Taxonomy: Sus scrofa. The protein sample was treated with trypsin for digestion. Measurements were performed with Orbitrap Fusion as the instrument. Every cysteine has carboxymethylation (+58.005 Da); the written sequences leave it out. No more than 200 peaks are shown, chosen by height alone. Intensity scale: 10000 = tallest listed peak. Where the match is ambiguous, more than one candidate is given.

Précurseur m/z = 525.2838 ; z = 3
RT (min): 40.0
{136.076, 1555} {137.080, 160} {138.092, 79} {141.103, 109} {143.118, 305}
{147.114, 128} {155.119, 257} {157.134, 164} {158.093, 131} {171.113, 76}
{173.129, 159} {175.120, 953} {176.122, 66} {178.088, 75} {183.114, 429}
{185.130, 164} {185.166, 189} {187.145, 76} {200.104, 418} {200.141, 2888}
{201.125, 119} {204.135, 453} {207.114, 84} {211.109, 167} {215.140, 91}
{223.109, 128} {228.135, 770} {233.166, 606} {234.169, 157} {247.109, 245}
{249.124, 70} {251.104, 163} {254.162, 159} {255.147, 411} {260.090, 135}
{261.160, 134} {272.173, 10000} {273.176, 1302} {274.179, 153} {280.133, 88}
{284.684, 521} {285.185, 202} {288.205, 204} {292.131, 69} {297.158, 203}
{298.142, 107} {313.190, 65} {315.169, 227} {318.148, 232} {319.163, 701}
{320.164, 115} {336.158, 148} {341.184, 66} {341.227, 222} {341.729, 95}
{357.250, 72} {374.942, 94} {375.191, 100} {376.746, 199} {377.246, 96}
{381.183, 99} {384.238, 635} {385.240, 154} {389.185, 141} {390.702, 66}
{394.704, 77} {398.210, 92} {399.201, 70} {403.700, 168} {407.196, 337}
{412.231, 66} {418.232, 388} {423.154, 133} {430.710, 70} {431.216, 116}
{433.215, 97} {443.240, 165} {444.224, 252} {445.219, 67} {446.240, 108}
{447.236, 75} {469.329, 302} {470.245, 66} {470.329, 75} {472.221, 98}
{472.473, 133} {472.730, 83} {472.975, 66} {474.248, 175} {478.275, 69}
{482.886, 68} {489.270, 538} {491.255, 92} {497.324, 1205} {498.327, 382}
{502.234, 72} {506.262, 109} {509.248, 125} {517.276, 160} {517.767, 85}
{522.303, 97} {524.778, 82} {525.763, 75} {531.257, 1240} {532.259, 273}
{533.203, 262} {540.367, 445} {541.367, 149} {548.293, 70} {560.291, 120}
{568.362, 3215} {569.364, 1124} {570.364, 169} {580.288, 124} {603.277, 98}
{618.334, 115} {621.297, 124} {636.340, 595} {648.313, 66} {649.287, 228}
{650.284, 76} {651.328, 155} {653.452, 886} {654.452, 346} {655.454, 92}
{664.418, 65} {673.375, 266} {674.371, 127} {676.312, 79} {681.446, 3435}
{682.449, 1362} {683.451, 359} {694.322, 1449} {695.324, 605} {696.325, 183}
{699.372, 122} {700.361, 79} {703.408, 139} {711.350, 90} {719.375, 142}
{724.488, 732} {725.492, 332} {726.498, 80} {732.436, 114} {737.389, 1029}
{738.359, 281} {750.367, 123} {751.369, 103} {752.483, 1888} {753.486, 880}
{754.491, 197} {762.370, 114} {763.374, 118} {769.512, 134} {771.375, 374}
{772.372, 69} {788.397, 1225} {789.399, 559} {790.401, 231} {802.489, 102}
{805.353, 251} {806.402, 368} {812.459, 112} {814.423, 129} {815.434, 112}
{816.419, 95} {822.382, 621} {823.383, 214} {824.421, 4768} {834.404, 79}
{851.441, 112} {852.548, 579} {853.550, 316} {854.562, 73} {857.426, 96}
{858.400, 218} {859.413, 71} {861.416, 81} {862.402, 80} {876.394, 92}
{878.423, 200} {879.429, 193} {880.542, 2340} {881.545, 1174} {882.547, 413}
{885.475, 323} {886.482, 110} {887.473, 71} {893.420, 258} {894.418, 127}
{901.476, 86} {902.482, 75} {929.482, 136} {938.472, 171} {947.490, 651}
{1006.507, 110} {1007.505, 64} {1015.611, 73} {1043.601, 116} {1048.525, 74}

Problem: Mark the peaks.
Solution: 175.120: y1; 272.173: y2; 444.224: y4; 531.257: y5; 694.322: y6; 822.382: y7; 893.420: y8; 1006.507: y9; 384.238: b3; 497.324: b4; 568.362: b5; 284.684: b5²⁺; 681.446: b6; 341.227: b6²⁺; 752.483: b7; 376.746: b7²⁺; 880.542: b8; 1043.601: b9; 522.303: b9²⁺; 158.093: y1-NH3; 254.162: y2-H2O; 255.147: y2-NH3; 676.312: y6-H2O; 805.353: y7-NH3; 876.394: y8-NH3; 651.328: y12-NH3²⁺; 664.418: b6-NH3; 469.329: a4; 540.367: a5; 653.452: a6; 724.488: a7; 852.548: a8; 1015.611: a9; 157.134: int IA-CO; 185.130: int IA; 200.104: int AQ; 200.141: int VQ-CO; 223.109: int YS-CO; 228.135: int VQ; 251.104: int YS; 260.090: int SGD; 292.131: int QY; 313.190: int QIA; 423.154: int YSGD; 136.076: Y immonium; 137.080: Y immonium 13C; 176.122: y1 13C; 273.176: y2 13C; 274.179: y2 13C2; 285.185: b5²⁺ 13C; 341.729: b6²⁺ 13C; 377.246: b7²⁺ 13C; 385.240: b3 13C; 470.329: a4 13C; 498.327: b4 13C; 532.259: y5 13C; 541.367: a5 13C; 569.364: b5 13C; 570.364: b5 13C2; 654.452: a6 13C; 655.454: a6 13C2; 682.449: b6 13C; 683.451: b6 13C2; 695.324: y6 13C; 696.325: y6 13C2; 725.492: a7 13C; 726.498: a7 13C2; 753.486: b7 13C; 754.491: b7 13C2; 823.383: y7 13C; 853.550: a8 13C; 881.545: b8 13C; 882.547: b8 13C2; 894.418: y8 13C; 1007.505: y9 13C

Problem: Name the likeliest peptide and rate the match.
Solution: RVQIALAQYSGDPR, 99%

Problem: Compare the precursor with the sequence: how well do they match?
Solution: The calculated m/z is 525.2864, so the error is -4.9 ppm.

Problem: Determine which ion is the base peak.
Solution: The peak at m/z 272.173 is the ion y2, which here means the last 2 residues (PR), charge 1+.